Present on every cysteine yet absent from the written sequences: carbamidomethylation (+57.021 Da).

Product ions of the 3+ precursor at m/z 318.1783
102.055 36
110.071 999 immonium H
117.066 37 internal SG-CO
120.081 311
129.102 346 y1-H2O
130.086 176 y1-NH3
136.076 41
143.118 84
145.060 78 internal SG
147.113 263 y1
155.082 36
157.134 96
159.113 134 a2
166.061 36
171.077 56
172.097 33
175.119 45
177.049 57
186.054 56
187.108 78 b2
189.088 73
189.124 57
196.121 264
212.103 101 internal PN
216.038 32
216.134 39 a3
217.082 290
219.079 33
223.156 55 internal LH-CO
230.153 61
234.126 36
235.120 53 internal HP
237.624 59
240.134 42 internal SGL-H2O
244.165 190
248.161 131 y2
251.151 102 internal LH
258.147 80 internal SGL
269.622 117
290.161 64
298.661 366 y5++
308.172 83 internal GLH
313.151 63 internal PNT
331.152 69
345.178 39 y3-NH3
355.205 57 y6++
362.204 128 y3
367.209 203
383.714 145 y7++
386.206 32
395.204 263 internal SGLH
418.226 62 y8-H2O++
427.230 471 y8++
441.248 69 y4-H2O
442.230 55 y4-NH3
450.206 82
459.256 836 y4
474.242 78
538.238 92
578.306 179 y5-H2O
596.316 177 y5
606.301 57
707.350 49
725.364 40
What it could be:
1) VSGLHPNTK - 0.99
Mods: none
Calculated monoisotopic mass: 951.5138 Da
Mass error: -0.7 ppm
Backbone bonds with an ion: 8 of 8
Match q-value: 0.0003
Protein: Contactin-2 (CNTN2, Q02246)
Position in protein: 875-883
Protein's organism: Homo sapiens
Observed mass: 951.513 Da
Residues whose order the peaks leave open: none

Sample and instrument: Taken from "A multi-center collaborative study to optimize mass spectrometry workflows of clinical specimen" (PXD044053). Derived from Homo sapiens. Digestion was done with trypsin. Fragment ions were generated by HCD.